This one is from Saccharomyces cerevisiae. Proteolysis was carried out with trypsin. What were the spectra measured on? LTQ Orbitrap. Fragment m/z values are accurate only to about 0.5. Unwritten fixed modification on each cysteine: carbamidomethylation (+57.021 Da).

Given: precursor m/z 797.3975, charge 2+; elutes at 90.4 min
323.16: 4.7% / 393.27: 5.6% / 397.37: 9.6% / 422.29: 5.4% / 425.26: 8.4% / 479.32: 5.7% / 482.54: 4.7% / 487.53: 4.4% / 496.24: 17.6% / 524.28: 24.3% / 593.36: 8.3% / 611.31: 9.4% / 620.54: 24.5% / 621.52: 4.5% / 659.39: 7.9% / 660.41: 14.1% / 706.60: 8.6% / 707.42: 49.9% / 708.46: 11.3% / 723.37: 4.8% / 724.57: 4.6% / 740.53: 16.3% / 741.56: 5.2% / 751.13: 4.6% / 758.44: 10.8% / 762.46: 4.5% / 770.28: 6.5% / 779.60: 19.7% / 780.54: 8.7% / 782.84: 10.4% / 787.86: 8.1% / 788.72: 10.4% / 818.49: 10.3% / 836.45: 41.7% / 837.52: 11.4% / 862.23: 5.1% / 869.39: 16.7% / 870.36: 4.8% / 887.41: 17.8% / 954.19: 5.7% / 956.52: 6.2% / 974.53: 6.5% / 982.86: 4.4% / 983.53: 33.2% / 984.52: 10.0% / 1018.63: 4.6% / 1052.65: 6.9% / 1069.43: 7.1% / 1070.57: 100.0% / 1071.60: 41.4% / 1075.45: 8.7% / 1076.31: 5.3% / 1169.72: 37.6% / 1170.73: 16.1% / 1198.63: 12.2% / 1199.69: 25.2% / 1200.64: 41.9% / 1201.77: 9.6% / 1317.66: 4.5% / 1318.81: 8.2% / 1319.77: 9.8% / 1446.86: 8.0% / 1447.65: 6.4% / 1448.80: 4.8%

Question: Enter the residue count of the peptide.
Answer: Residues: 15.

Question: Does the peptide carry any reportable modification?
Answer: Yes. Modification list: a heavy SILAC label on K15.

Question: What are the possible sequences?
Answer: GYGFVSFESPLDAAK[Label:13C(6)] [high]

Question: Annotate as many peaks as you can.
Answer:
y6 620.54
y7 707.42
y8 836.45
y9 983.53
y10 1070.57
y11 1169.72
b4 425.26
b5 524.28
b6 611.31
b7 758.44
b8 887.41
b9 974.53
y4-17 393.27
y8-18 818.49
y10-18 1052.65
b6-18 593.36
b8-18 869.39
b9-18 956.52
a5 496.24
parent-18^2 788.72
y6 isotope 621.52
y7 isotope 708.46
y8 isotope 837.52
b8-18 isotope 870.36
y9 isotope 984.52
y11 isotope 1170.73